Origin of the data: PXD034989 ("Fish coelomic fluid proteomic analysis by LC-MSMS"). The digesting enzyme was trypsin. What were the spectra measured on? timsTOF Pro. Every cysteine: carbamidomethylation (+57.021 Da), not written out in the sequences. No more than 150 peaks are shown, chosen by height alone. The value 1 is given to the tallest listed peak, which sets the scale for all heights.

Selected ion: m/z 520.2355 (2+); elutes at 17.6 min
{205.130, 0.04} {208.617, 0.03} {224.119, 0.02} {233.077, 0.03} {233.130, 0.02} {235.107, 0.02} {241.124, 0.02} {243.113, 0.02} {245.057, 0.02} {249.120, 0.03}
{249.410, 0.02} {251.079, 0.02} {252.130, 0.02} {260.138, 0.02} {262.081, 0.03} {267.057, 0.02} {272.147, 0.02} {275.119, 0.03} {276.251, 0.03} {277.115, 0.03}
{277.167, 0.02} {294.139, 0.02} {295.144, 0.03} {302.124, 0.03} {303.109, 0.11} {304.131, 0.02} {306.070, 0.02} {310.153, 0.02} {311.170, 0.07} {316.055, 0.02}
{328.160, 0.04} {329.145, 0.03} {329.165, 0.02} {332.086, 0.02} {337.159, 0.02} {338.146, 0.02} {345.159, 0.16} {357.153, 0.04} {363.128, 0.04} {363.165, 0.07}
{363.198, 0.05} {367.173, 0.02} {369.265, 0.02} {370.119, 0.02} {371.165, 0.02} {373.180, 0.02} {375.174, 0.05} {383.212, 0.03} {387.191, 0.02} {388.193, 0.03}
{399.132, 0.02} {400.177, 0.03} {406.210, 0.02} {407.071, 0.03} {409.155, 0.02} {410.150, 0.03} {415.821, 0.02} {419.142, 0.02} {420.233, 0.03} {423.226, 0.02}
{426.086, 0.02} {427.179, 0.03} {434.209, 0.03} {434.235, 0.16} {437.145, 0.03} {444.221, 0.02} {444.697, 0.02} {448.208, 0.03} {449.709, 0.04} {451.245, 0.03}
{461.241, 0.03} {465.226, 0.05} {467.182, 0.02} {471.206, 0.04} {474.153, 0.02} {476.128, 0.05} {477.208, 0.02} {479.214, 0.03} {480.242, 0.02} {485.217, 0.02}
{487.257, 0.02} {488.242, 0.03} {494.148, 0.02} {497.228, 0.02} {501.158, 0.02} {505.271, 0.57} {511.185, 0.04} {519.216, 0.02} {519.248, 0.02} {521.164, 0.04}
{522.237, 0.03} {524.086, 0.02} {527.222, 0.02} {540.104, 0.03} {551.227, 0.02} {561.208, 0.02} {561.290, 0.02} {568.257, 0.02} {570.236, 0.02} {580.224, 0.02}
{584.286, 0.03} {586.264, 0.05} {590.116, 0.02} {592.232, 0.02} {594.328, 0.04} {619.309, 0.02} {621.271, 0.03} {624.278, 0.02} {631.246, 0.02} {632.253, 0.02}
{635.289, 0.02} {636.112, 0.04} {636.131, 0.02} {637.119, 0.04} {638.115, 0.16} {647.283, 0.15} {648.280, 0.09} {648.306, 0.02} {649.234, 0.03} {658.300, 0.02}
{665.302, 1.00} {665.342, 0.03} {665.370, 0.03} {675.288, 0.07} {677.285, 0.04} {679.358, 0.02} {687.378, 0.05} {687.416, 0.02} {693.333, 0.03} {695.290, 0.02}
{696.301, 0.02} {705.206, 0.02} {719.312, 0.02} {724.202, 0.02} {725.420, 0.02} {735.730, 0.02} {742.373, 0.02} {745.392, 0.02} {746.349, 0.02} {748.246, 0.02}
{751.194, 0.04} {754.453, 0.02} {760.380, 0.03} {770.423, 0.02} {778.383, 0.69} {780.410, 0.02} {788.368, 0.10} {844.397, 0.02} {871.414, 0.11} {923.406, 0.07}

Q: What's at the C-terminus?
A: R, arginine.

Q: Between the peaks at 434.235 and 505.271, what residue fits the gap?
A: The gap equals 71.036 and corresponds to alanine (A), which has a residue mass of 71.037.

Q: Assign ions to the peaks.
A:
| m/z | ion |
|---|---|
| 363.198 | y3 |
| 434.235 | y4 |
| 505.271 | y5 |
| 665.302 | y6 |
| 778.383 | y7 |
| 262.081 | b2 |
| 375.174 | b3 |
| 208.617 | y4-H2O^2 |
| 487.257 | y5-H2O |
| 488.242 | y5-NH3 |
| 647.283 | y6-H2O |
| 760.380 | y7-H2O |
| 245.057 | b2-NH3 |
| 311.170 | b3-CH4SO |
| 357.153 | b3-H2O |
| 303.109 | CAA internal |
| 345.159 | LCA internal |
| 648.280 | y6-H2O+i |

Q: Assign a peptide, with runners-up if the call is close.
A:
- NM[Oxidation]LCAASTR (0.99)